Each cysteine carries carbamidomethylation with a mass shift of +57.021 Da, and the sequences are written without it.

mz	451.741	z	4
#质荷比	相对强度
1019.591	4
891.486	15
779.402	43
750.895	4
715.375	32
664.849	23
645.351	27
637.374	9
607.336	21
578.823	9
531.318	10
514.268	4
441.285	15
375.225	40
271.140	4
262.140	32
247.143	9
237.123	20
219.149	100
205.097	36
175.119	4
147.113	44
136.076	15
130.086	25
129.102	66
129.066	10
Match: VFGATDGHKFVNGVLDK
P(correct): 0.99
Other candidates: none
PTMs: none | Elemental formula: C82H126N22O24 | Backbone bonds with an ion: 12 of 16 | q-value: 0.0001 | Observed mass: 1802.935 Da
What each peak is: 129.066 is internal-GA, 129.102 is y1-H2O, 130.086 is y1-NH3, 147.113 is y1, 205.097 is internal-FG, 219.149 is a2, 247.143 is b2, 262.140 is y2, 271.140 is internal-VNG, 375.225 is y3, 531.318 is y5, 578.823 is y10^2+, 607.336 is y11^2+, 645.351 is y6, 664.849 is y12^2+, 715.375 is b14^2+, 750.895 is y14^2+, 779.402 is y15^2+, 891.486 is y8, 1019.591 is y9

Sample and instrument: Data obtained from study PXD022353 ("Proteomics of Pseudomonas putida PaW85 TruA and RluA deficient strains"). The sample was sourced from Pseudomonas putida KT2440. Experimental condition: strain: PaW85 (KT2440 isogenic); material: whole cells; genotype: truA deletion; medium: M9 glucose + casamino acids; time: mid-log phase. Proteolysis: trypsin. Note that the instrument was LTQ Orbitrap XL.